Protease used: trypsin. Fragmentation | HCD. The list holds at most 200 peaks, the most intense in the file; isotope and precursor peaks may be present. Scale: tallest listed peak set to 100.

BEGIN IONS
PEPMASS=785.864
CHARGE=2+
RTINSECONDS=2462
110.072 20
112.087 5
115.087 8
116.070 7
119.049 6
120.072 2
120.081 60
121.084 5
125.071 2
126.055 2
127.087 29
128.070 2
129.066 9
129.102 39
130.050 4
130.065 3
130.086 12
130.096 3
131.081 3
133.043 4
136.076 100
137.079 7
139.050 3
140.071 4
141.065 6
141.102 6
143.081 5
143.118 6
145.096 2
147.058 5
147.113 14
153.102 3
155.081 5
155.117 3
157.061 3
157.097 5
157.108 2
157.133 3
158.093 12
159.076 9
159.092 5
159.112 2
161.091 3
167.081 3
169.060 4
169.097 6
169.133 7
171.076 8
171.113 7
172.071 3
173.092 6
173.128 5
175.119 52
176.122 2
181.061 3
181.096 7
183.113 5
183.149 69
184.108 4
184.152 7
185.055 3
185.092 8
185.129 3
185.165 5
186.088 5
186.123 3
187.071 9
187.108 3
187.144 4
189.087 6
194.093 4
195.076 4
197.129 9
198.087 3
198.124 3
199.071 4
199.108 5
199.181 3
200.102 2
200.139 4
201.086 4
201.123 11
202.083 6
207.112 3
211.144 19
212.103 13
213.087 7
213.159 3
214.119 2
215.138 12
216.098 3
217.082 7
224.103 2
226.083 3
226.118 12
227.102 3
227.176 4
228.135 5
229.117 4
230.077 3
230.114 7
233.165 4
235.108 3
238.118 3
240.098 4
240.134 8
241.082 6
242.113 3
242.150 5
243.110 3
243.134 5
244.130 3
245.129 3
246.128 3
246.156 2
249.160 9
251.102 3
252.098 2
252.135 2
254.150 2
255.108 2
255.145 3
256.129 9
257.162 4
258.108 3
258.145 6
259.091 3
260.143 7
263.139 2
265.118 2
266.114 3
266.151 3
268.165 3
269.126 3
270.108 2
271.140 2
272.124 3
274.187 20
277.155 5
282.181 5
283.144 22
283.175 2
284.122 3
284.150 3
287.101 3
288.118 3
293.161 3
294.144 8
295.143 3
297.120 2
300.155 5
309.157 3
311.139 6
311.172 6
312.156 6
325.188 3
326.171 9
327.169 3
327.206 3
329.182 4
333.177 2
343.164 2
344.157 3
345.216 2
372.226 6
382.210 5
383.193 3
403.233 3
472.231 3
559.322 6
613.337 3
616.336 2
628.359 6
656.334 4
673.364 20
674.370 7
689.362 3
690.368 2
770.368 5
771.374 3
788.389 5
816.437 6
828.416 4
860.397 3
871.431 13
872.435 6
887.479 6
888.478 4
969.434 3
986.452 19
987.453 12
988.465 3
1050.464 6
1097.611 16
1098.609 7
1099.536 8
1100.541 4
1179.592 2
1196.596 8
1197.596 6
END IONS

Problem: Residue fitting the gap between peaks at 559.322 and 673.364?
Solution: Observed difference: 114.042. Matching residue: asparagine (N). Residue mass: 114.043.

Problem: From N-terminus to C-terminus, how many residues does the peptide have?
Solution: The peptide is 13 residues long.

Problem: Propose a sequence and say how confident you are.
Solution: FYPIDM[+15.9949]DNGVEVR (high, 99%)

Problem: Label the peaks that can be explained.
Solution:
| m/z | ion |
|---|---|
| 112.087 | imm(R-NH3) |
| 120.081 | imm(F) |
| 121.084 | imm(F) M+1 |
| 136.076 | imm(Y) |
| 137.079 | imm(Y) M+1 |
| 157.108 | y1-H2O |
| 158.093 | y1-NH3 |
| 175.119 | y1 |
| 176.122 | y1 M+1 |
| 257.162 | y2-NH3 |
| 271.140 | internal-NGV |
| 274.187 | y2 |
| 283.144 | a2 |
| 284.150 | a2 M+1 |
| 287.101 | internal-DNG |
| 311.139 | b2 |
| 326.171 | internal-PID |
| 403.233 | y3 |
| 559.322 | y5 |
| 656.334 | y6-NH3 |
| 673.364 | y6 |
| 674.370 | y6 M+1 |
| 788.389 | y7 |
| 871.431 | y8-CH4SO |
| 872.435 | y8-CH4SO M+1 |
| 986.452 | y9-CH4SO |
| 987.453 | y9-CH4SO M+1 |
| 988.465 | y9-CH4SO M+2 |
| 1099.536 | y10-CH4SO |
| 1100.541 | y10-CH4SO M+1 |
| 1196.596 | y11-CH4SO |
| 1197.596 | y11-CH4SO M+1 |

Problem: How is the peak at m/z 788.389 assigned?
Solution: At m/z 788.389: y7, corresponding to the last 7 residues (DNGVEVR), charge 1+.